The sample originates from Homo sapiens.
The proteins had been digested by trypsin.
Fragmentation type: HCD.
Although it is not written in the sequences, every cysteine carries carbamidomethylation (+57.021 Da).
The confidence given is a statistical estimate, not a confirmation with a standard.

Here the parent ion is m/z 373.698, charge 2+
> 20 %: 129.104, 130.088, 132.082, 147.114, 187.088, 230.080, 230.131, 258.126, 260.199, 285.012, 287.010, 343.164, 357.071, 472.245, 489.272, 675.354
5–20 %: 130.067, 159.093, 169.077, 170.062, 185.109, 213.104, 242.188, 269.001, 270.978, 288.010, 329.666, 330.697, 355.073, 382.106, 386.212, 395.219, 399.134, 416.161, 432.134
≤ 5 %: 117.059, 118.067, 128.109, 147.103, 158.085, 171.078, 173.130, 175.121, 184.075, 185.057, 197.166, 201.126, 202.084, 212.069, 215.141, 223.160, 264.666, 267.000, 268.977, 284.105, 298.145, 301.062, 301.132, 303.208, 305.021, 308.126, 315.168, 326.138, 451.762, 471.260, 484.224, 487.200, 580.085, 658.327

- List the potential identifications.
  1) AWNDIK [probable, 90%]

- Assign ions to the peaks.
  129.104	y1-H2O
130.088	y1-NH3
147.114	y1
159.093	immonium W
230.131	a2
242.188	y2-H2O
258.126	b2
260.199	y2
329.666	y5-NH3 2+
343.164	internal-NDI
416.161	internal-WND
471.260	y4-H2O
472.245	y4-NH3
487.200	b4
489.272	y4
658.327	y5-NH3
675.354	y5

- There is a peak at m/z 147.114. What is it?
  The peak at m/z 147.114 comes from y1, that is, the last residue (K), charge 1+.

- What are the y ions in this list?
  y1, y2, y4 and y5.

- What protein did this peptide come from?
  Large ribosomal subunit protein uL4 (RPL4, P36578), residues 176 to 181.